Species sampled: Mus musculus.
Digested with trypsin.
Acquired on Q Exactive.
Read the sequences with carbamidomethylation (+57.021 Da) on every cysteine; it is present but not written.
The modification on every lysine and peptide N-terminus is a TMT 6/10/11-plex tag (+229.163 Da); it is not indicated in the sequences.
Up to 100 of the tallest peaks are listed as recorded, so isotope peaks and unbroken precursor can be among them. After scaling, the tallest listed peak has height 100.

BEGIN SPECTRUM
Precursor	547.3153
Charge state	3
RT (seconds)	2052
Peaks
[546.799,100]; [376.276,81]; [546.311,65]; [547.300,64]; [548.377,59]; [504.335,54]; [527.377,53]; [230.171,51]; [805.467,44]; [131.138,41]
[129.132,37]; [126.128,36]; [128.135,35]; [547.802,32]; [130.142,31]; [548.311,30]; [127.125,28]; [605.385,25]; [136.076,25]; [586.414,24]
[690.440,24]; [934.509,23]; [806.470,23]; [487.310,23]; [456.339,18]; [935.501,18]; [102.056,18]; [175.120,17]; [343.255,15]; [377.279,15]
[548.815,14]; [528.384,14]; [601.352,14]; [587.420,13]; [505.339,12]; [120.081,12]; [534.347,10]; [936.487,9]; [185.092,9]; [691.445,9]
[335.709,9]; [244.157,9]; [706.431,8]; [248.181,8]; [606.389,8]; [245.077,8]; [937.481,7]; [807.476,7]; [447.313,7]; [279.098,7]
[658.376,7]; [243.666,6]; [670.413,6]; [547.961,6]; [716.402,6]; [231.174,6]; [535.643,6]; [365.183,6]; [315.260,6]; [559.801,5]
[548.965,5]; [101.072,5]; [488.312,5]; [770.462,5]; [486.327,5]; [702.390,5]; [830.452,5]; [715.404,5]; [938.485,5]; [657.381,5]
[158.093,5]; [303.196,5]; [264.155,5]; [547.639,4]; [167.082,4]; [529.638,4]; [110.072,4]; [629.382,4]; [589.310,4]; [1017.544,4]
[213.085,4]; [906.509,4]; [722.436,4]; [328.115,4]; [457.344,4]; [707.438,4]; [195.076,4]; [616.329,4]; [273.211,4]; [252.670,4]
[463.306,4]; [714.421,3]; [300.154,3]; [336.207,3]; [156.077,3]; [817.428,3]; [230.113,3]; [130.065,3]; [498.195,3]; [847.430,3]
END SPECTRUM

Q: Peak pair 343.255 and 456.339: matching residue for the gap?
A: The distance between the peaks is 113.084, which fits the residue mass of leucine or isoleucine (L/I), 113.084.

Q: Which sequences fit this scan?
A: ILAYDETTQK (confidence 99%)

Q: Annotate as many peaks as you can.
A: 376.276 is y_1, 504.335 is y_2, 527.377 is b_3, 230.171 is cleaved tag, 805.467 is b_5, 131.138 is reporter, 129.132 is reporter, 126.128 is reporter, 128.135 is reporter, 130.142 is reporter, 127.125 is reporter, 605.385 is y_3, 136.076 is imm(Y), 690.440 is b_4, 934.509 is b_6, 806.470 is b_5+i, 487.310 is y_2-NH3, 456.339 is b_2, 102.056 is imm(E), 343.255 is b_1, 377.279 is y_1+i, 528.384 is b_3+i, 505.339 is y_2+i, 691.445 is b_4+i, 244.157 is y_2-NH3(2+), 706.431 is y_4, 606.389 is y_3+i, 245.077 is internal DE, 807.476 is b_5+2i, 279.098 is internal YD, 231.174 is cleaved tag+i, 315.260 is a_1, 101.072 is imm(Q), 488.312 is y_2-NH3+i, 486.327 is y_2-H2O, 303.196 is y_3(2+), 1017.544 is b_7-H2O, 457.344 is b_2+i, 707.438 is y_4+i, 252.670 is y_2(2+), 230.113 is internal TQ